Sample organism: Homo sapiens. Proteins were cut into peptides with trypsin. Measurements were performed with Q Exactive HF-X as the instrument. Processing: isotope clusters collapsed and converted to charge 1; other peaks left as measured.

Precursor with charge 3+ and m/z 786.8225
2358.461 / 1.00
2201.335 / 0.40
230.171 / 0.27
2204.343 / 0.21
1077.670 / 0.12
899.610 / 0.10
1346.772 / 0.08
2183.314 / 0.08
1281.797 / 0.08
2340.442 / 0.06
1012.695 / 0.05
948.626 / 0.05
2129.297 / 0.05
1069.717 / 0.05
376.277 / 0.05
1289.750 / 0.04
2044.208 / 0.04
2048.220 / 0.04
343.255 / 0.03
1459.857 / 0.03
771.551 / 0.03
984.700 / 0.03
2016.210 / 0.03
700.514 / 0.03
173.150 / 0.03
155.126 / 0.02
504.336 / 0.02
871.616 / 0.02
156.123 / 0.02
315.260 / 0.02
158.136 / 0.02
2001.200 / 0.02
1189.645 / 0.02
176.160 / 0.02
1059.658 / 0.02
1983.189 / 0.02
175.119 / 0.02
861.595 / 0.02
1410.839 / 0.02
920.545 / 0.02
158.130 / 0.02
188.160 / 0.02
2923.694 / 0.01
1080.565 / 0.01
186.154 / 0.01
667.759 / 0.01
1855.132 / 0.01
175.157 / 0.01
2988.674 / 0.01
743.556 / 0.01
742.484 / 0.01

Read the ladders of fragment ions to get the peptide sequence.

Precursor: m/z 786.8225; charge: 3+; neutral mass: 2357.446 Da.

The y ions, taken from the C-terminus, build up from water plus a proton (19.018):
y1 376.277: +357.259 = K(+229.16)
y2 504.336: +128.059 = Q
y3 861.595: +357.259 = K(+229.16)
y4 948.626: +87.031 = S
y5 1077.670: +129.044 = E
y7 1289.750: +212.080 = a gap (could be D + P, in either order)
y8 1346.772: +57.022 = G
y9 1459.857: +113.085 = L/I
y(n) 2016.210: +556.353 = an unassigned stretch
Last y ion to whole peptide (MH+): 342.24 = L/I with the terminal +229.16

b ions: N-terminus first, starting mass one proton (1.007):
b1 343.255: +342.248 = L/I with the terminal +229.16
b2 700.514: +357.259 = K(+229.16)
b3 771.551: +71.037 = A
b4 899.610: +128.059 = Q
b5 1012.695: +113.085 = L/I
b6 1069.717: +57.022 = G
b8 1281.797: +212.080 = a gap (could be D + P, in either order)
b9 1410.839: +129.042 = E
b11 1855.132: +444.293 = a gap (could be K(+229.16) + S, in either order)
b12 1983.189: +128.057 = Q
How far from the last b ion to MH+ minus water? 357.25 = K(+229.16)

That gives [TMT6plex]-LK[TMT6plex]AQLG<212.080>ESK[TMT6plex]QK[TMT6plex]; these steps do not settle the rest. L = Leu or Ile.

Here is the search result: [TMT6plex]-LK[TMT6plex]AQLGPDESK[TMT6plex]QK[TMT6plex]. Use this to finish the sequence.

212.080: PD, 212.080 by calculation
Whole peptide: calculated 2357.445 Da, measured 2357.446.

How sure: firm, 99%
Peak annotations:
y1	376.277
y2	504.336
y3	861.595
y4	948.626
y5	1077.670
y7	1289.750
y8	1346.772
y9	1459.857
y12	2016.210
b1	343.255
b2	700.514
b3	771.551
b4	899.610
b5	1012.695
b6	1069.717
b8	1281.797
b9	1410.839
b11	1855.132
b12	1983.189
y5-H2O	1059.658
a1	315.260
a3	743.556
a4	871.616
a5	984.700
precursor	2358.461
cleaved tag	230.171